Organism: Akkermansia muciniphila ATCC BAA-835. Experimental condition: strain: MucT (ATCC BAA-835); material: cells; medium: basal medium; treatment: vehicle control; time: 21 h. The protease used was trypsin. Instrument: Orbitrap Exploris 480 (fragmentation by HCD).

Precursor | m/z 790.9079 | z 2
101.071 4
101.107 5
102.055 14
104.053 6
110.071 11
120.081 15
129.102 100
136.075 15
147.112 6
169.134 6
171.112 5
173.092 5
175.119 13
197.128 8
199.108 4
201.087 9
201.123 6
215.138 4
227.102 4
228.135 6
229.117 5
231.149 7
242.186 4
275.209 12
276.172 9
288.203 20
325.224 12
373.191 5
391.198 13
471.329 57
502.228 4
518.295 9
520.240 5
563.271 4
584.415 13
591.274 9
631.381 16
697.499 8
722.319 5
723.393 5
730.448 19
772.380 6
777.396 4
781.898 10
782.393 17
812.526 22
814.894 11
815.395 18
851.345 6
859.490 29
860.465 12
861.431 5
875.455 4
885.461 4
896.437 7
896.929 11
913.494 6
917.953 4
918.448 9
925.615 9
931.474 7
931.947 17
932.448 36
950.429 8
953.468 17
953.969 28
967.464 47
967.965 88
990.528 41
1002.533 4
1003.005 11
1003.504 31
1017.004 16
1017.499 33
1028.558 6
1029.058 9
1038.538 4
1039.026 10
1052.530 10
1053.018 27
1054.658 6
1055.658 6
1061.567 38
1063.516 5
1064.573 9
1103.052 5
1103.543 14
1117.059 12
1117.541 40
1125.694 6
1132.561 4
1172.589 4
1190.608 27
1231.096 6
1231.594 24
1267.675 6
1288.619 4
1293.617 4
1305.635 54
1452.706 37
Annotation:
a1 101.11
imm. E 102.06
imm. M 104.05
imm. F 120.08
y1 175.12
b2 276.17
y2 288.20
b3-H2O 373.19
b3 391.20
b4-H2O 502.23
y4 518.30
b4 520.24
b5 591.27
y5 631.38
b6 722.32
y6 730.45
precursor-H2O 2+ 781.90
precursor-NH3 2+ 782.39
y7 859.49
b8 950.43
y8 990.53
y9 1061.57
b9 1063.52
y10-H2O 1172.59
y10 1190.61
y11-NH3 1288.62
y11 1305.64
y12 1452.71
Top candidate: KFDEAMEVLTELR
Reliability: 99%
Elemental formula: C69H113N17O23S
Calculated mass: 1579.7916 Da
Error: +6.1 ppm
Bonds covered: 11 of 12
Taxon: Akkermansia muciniphila
Order not shown by the fragments: T10-E11
Looks chimeric with: YFRFSALSEAQGRDYAAVAELDIIPVKK (4+, m/z 790.18): y1 147.11, y2 275.21, y4 471.33, y5 584.42, y6 697.50, b6 772.38, y7 812.53, b7 885.46, y9 1054.66, y10 1125.69